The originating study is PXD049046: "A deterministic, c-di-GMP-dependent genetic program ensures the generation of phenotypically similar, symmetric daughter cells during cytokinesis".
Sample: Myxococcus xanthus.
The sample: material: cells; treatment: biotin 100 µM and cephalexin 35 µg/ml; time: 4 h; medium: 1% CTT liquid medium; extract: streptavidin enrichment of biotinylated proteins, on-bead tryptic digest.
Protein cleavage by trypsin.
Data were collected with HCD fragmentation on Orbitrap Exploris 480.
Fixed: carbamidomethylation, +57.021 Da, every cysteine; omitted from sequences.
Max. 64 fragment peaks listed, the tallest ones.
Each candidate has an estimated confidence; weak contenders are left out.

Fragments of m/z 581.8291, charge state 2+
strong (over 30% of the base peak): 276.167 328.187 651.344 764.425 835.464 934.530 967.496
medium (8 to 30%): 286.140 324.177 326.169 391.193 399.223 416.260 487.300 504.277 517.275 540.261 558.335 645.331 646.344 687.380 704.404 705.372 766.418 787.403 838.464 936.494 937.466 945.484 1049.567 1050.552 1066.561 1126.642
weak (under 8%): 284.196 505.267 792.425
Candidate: LDVALFLDTR
Confidence: very strong, 99%
Elemental formula: C53H87N13O16 | Calculated mass: 1161.6394 Da | Precursor mass error: +3.7 ppm | Share of listed intensity explained: 61% | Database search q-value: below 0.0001 | Observed mass: 1161.644 Da | Order not shown by the fragments: T9-R10
Fragment ions:
* 651.344 = y5
* 835.464 = y7
* 276.167 = y2
* 764.425 = y6
* 328.187 = b3
* 934.530 = y8
* 504.277 = y4
* 1049.567 = y9
* 286.140 = int DVA
* 399.223 = b4
* 391.193 = y3
* 284.196 = int VAL
Likely interfering peptide: VGMKPLFDGLEAAGIAR (3+), giving y4 416.260, y5 487.300, y6 558.335, y7 687.380, b9 945.484